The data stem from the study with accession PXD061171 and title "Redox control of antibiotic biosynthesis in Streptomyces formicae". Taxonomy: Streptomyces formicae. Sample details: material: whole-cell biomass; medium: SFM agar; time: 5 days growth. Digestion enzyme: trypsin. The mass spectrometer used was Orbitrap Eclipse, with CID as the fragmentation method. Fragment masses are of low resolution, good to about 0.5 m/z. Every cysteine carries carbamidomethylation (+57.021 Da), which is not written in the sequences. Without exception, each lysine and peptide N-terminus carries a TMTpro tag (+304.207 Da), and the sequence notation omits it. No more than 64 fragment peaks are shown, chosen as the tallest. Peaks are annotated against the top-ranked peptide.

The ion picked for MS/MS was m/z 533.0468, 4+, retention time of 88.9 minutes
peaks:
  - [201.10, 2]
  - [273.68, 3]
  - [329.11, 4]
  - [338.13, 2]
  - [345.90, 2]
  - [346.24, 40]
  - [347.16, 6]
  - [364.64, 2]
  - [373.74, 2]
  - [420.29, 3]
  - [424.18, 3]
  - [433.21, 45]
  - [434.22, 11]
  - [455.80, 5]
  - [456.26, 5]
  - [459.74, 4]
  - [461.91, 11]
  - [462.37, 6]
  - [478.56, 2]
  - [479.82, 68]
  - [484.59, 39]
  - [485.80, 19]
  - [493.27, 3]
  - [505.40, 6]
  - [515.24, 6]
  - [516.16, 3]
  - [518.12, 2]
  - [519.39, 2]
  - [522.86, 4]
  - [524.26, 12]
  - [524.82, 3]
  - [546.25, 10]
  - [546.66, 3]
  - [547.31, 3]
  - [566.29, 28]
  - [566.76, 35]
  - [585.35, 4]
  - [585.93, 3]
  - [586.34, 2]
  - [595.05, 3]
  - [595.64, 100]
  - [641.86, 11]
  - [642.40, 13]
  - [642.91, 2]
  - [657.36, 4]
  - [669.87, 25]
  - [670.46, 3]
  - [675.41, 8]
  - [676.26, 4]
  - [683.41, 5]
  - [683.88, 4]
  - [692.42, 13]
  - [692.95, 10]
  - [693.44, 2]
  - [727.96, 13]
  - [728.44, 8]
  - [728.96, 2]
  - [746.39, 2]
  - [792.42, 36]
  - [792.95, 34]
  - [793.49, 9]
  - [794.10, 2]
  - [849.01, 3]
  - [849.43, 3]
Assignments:
- y3, 346.24
- y4, 433.21
- y4 13C, 434.22
- y5, 546.25
- b9(2+), 641.86
- y6-H2O, 657.36
- y13-H2O(2+), 669.87
- y6, 675.41
- y6 13C, 676.26
- b10(2+), 692.42
- b11(2+), 727.96
- y7, 746.39
- b12(2+), 792.42
- b13(2+), 849.01
Putative IDs:
1. LAFHLGPEITAELSGNR, probability 0.99
Chemical formula: C89[13C]7H154N24[15N]2O28 | Theoretical neutral mass: 2128.1601 Da | Mass error: -1.0 ppm | Backbone bonds with an ion: 6 of 16 | Species: Streptomyces formicae